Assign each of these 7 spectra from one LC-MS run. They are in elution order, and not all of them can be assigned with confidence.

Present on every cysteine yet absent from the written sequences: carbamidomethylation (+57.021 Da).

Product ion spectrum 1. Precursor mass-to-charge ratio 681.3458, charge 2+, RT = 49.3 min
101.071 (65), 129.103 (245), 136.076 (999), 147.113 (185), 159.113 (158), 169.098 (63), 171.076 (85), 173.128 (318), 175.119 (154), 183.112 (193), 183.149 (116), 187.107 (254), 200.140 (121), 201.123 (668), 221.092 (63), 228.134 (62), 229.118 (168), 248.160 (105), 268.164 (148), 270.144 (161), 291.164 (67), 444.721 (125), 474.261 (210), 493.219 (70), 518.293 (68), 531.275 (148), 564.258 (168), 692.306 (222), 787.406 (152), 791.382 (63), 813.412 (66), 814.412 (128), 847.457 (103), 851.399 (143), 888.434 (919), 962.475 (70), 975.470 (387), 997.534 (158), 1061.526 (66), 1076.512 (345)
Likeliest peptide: VSVTSPVQASACR - almost certain, 99%
Modified residues: only the fixed ones
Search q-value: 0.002
Termini: one end was not made by the enzyme
Marked peaks:
101.071 65 Q immonium
129.103 245 none
136.076 999 none
147.113 185 none
159.113 158 a_2
169.098 63 b_2-H2O
171.076 85 none
173.128 318 internal-VT-CO
175.119 154 y_1
183.112 193 internal-VT-H2O
183.149 116 none
187.107 254 b_2
200.140 121 internal-VQ-CO
201.123 668 internal-VT
221.092 63 none
228.134 62 internal-VQ
229.118 168 none
248.160 105 none
268.164 148 b_3-H2O
270.144 161 none
291.164 67 none
444.721 125 y_8++
474.261 210 b_5
493.219 70 y_4
518.293 68 none
531.275 148 none
564.258 168 y_5
692.306 222 y_6
787.406 152 none
791.382 63 y_7
813.412 66 none
814.412 128 none
847.457 103 none
851.399 143 none
888.434 919 y_8
962.475 70 none
975.470 387 y_9
997.534 158 none
1061.526 66 none
1076.512 345 y_10

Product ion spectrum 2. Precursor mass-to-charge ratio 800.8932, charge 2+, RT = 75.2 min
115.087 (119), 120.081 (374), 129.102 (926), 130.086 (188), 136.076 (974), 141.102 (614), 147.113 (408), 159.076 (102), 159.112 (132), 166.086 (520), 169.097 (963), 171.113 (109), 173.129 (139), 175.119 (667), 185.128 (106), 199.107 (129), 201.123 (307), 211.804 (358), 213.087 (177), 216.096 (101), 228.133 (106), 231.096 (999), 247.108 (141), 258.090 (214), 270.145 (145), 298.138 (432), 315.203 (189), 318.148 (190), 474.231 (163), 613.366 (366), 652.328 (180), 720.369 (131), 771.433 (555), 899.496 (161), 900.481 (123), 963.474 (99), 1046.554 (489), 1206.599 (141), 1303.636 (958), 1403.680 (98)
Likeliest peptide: PAEPCFQGTPELVR - almost certain, 99%
Modified residues: only the fixed ones
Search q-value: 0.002
Termini: one end was not made by the enzyme
Marked peaks:
115.087 119 none
120.081 374 F immonium
129.102 926 none
130.086 188 none
136.076 974 none
141.102 614 a_2
147.113 408 none
159.076 102 internal-GT
159.112 132 none
166.086 520 none
169.097 963 b_2
171.113 109 internal-TP-CO
173.129 139 none
175.119 667 y_1
185.128 106 none
199.107 129 internal-TP
201.123 307 none
211.804 358 none
213.087 177 none
216.096 101 none
228.133 106 none
231.096 999 none
247.108 141 none
258.090 214 internal-PC
270.145 145 a_3
298.138 432 b_3
315.203 189 none
318.148 190 none
474.231 163 none
613.366 366 y_5
652.328 180 y_11++
720.369 131 none
771.433 555 y_7
899.496 161 y_8
900.481 123 none
963.474 99 none
1046.554 489 y_9
1206.599 141 y_10
1303.636 958 y_11
1403.680 98 none

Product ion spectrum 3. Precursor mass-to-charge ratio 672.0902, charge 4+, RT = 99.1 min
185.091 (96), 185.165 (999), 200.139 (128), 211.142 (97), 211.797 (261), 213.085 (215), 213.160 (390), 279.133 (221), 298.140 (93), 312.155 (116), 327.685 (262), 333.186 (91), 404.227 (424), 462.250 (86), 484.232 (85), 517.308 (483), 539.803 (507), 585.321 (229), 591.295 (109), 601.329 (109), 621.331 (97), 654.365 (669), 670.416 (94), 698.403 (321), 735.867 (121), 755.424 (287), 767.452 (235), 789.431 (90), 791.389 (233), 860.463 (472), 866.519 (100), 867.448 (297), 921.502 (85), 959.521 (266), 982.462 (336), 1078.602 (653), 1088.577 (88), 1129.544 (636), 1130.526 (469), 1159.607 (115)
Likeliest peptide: KLEDVIGPSMQ(+0.98)GGEYPDVIHLATGR selected as M+2 - more likely than not, 80%; alternatively KLEDVIGPSMQGGEYPDVIHLATGR selected as M+3 - less likely, 10%
Either deamidation, or the instrument picked a heavier isotope.
Marked peaks, assuming the first:
185.091 96 internal-PS
185.165 999 internal-VI-CO
200.139 128 none
211.142 97 none
211.797 261 none
213.085 215 internal-PD
213.160 390 internal-VI
279.133 221 none
298.140 93 none
312.155 116 internal-PDV
327.685 262 y_6++
333.186 91 y_3
404.227 424 y_4
462.250 86 none
484.232 85 none
517.308 483 y_5
539.803 507 y_10++
585.321 229 b_5
591.295 109 b_11-H2O++
601.329 109 none
621.331 97 y_11++
654.365 669 y_6
670.416 94 a_6
698.403 321 b_6
735.867 121 none
755.424 287 b_7
767.452 235 y_7
789.431 90 none
791.389 233 none
860.463 472 none
866.519 100 y_8
867.448 297 none
921.502 85 b_9-H2O
959.521 266 none
982.462 336 none
1078.602 653 y_10
1088.577 88 none
1129.544 636 none
1130.526 469 none
1159.607 115 none

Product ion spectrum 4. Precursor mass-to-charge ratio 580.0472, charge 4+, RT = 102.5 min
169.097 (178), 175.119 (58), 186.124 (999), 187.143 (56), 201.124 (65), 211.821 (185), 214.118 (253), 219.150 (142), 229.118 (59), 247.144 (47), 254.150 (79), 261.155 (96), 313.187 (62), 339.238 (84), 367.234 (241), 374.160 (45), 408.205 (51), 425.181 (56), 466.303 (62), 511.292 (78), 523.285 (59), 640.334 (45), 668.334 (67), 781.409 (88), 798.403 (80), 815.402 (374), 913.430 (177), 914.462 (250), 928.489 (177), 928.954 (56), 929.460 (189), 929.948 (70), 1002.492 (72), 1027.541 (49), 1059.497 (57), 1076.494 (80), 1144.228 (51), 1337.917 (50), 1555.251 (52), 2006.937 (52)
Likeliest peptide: NVVFGIRPEDIYDSAEHLNK selected as M+1 - highly likely, 90%
Modified residues: none
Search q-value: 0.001
Marked peaks:
169.097 178 none
175.119 58 none
186.124 999 a_2
187.143 56 none
201.124 65 internal-DI-CO
211.821 185 none
214.118 253 b_2
219.150 142 internal-VF-CO
229.118 59 internal-DI
247.144 47 internal-VF
254.150 79 none
261.155 96 y_2
313.187 62 b_3
339.238 84 none
367.234 241 none
374.160 45 none
408.205 51 none
425.181 56 internal-SAEH
466.303 62 none
511.292 78 y_4
523.285 59 none
640.334 45 y_5
668.334 67 none
781.409 88 none
798.403 80 y_7
815.402 374 none
913.430 177 y_8
914.462 250 none
928.489 177 none
928.954 56 y_16++
929.460 189 y_16++ isotope
929.948 70 y_16++ 2nd isotope
1002.492 72 y_17++
1027.541 49 none
1059.497 57 none
1076.494 80 y_9
1144.228 51 none
1337.917 50 none
1555.251 52 none
2006.937 52 none

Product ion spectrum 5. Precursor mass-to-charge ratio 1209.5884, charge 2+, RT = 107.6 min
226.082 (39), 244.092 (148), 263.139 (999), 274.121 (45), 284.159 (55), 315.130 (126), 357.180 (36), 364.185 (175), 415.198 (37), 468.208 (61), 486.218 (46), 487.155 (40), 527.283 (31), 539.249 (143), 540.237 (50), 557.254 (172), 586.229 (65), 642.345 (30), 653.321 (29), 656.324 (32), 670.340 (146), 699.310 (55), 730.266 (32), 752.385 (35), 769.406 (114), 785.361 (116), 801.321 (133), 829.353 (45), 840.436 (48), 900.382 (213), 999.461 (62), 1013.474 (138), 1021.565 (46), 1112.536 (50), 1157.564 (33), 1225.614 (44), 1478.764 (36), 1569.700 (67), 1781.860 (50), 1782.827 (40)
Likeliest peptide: EINEALVADKPNCDVIICTPF - almost certain, 98%
Modified residues: only the fixed ones
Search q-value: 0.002
Termini: one end was not made by the enzyme
Marked peaks:
226.082 39 internal-NE-H2O
244.092 148 internal-NE
263.139 999 y_2
274.121 45 internal-IC
284.159 55 none
315.130 126 internal-NEA
357.180 36 b_3
364.185 175 y_3
415.198 37 none
468.208 61 b_4-H2O
486.218 46 b_4
487.155 40 internal-PNCD
527.283 31 none
539.249 143 b_5-H2O
540.237 50 b_5-NH3
557.254 172 b_5
586.229 65 internal-PNCDV
642.345 30 a_6
653.321 29 b_6-NH3
656.324 32 none
670.340 146 b_6
699.310 55 internal-PNCDVI
730.266 32 none
752.385 35 b_7-NH3
769.406 114 b_7
785.361 116 b_14++
801.321 133 none
829.353 45 none
840.436 48 b_8
900.382 213 none
999.461 62 none
1013.474 138 none
1021.565 46 none
1112.536 50 none
1157.564 33 none
1225.614 44 none
1478.764 36 none
1569.700 67 b_14
1781.860 50 b_16
1782.827 40 none

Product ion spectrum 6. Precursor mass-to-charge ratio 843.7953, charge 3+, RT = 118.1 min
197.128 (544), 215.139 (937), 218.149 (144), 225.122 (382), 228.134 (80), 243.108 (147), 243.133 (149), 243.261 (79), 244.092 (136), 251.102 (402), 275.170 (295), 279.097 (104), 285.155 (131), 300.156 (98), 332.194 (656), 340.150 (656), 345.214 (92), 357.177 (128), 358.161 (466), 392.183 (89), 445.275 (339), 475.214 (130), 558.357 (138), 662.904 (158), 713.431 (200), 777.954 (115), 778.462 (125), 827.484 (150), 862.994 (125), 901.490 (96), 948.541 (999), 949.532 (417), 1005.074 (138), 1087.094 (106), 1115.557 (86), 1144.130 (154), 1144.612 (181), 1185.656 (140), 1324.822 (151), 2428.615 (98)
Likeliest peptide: EIEVMGKALSNPERPFVAILGGAK selected as M+3 - more likely than not, 70%; alternatively EIEVMGKALSN(+0.98)PERPFVAILGGAK selected as M+2 - less likely, 20%
Either deamidation, or the instrument picked a heavier isotope.
Marked peaks, assuming the first:
197.128 544 none
215.139 937 a_2
218.149 144 y_2
225.122 382 b_2-H2O
228.134 80 internal-LGG
243.108 147 none
243.133 149 b_2
243.261 79 none
244.092 136 none
251.102 402 none
275.170 295 y_3
279.097 104 none
285.155 131 none
300.156 98 none
332.194 656 y_4
340.150 656 none
345.214 92 none
357.177 128 none
358.161 466 none
392.183 89 none
445.275 339 y_5
475.214 130 none
558.357 138 y_6
662.904 158 none
713.431 200 none
777.954 115 none
778.462 125 none
827.484 150 none
862.994 125 none
901.490 96 none
948.541 999 none
949.532 417 none
1005.074 138 none
1087.094 106 none
1115.557 86 none
1144.130 154 none
1144.612 181 none
1185.656 140 none
1324.822 151 none
2428.615 98 none

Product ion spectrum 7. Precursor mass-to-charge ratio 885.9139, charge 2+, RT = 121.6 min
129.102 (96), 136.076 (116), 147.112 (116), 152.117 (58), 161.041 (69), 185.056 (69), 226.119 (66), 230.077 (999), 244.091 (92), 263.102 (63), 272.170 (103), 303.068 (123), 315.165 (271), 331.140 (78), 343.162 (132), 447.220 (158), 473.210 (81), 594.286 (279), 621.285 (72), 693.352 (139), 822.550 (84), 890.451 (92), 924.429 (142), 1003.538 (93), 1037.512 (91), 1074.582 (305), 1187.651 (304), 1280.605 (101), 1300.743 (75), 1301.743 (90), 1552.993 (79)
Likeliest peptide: DNIFDQICAVFDQGK selected as M+1 - almost certain, 99%
Modified residues: only the fixed ones
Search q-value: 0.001
Marked peaks:
129.102 96 y_1-H2O
136.076 116 none
147.112 116 y_1
152.117 58 none
161.041 69 none
185.056 69 none
226.119 66 none
230.077 999 b_2
244.091 92 internal-DQ
263.102 63 internal-FD
272.170 103 none
303.068 123 none
315.165 271 a_3
331.140 78 internal-CAV
343.162 132 b_3
447.220 158 y_4
473.210 81 b_4-NH3
594.286 279 y_5
621.285 72 none
693.352 139 y_6
822.550 84 none
890.451 92 none
924.429 142 y_8
1003.538 93 none
1037.512 91 y_9
1074.582 305 none
1187.651 304 none
1280.605 101 y_11
1300.743 75 none
1301.743 90 none
1552.993 79 none

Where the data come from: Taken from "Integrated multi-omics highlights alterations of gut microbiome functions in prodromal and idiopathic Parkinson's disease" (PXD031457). Fecal proteins reduced (DTT), alkylated (iodoacetamide), SP3 bead clean-up, trypsin digestion, two peptide elution fractions; nanoLC on Acclaim PepMap C18 coupled via TriVersa NanoMate to Q Exactive HF, full MS 350-1550 m/z at 120,000 resolution, label-free. Recorded for this sample: organism: human gut metagenome; material: feces. The enzyme used for digestion was trypsin. The measurements were made on Q Exactive HF.